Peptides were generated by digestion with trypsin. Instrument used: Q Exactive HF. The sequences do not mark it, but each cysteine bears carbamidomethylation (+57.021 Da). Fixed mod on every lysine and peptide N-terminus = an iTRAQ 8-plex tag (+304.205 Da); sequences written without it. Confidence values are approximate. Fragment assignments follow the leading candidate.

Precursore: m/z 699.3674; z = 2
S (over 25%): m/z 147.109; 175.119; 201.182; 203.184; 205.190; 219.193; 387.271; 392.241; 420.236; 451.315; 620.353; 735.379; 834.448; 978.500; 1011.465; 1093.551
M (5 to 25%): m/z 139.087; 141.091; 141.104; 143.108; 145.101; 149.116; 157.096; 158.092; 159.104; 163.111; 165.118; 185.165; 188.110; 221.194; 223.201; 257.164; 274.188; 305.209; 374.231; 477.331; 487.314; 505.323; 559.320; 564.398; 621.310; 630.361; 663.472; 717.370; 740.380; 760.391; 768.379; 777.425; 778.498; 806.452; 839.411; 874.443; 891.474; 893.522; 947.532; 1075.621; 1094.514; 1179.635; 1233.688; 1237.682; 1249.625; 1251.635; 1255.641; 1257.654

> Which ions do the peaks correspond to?
ion	m/z
y1-NH3	158.092
y1	175.119
y2-NH3	257.164
y2	274.188
y3	387.271
a1	392.241
b1	420.236
y5	559.320
b3	621.310
y6	630.361
y7-NH3	760.391
b4	768.379
y7	777.425
b5	839.411
y8-NH3	874.443
y8	891.474
y9	978.500
b7	1011.465

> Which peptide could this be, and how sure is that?
DSNFAGDLVR
ID confidence: 0.99

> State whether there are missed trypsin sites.
No.

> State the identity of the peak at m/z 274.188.
That peak, m/z 274.188, is y2: the last 2 residues (VR), charge 1+.

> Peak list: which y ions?
y1, y2, y3, y5, y6, y7, y8 and y9.

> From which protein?
ATP-dependent RNA helicase DDX42 (DDX42, A0A452EKZ7), residues 606 to 615 (other genes whose proteins hold it: 1).